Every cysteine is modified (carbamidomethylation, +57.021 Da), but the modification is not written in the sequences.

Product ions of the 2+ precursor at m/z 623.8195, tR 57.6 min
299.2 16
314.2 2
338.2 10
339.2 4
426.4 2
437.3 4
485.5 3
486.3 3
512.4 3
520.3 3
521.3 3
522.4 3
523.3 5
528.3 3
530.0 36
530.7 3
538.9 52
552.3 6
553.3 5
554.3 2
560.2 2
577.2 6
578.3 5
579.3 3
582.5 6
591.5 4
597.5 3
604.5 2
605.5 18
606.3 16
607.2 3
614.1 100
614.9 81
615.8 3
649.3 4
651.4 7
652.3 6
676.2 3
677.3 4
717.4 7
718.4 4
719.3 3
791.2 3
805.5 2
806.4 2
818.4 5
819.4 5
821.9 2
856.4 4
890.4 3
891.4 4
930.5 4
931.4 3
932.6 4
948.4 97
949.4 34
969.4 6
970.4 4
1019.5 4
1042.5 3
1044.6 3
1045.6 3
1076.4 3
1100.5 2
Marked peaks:
- 520.3: y4
- 649.3: y5 +E
- 948.4: y8 +PTT
- 1076.4: y9 +Q
- 538.9: y9²⁺
- 299.2: b3 +GIQ
- 856.4: b8
- 969.4: b9 +I
- 1100.5: b10 +M
- 930.5: y8-H2O
- 530.0: y9-H2O²⁺
- 949.4: y8 iso1
- 970.4: b9 iso1
Proposed peptides:
1) GIQPTTEEIMK, probability 0.99
Mods: none | Mass error: -2.4 ppm | Intensity explained: 40% | Stretches of unproven order: G1-I2, P4-T6

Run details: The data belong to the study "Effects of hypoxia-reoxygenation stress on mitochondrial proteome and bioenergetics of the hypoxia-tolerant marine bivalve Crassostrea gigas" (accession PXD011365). This sample is of Magallana gigas origin. Sample conditions: material: gill mitochondria; extract: phosphoprotein-enriched mitochondrial proteins. Digestion of the proteins employed trypsin. MS2 fragmentation method: CID. Expect fragment mass errors of up to 0.5 m/z.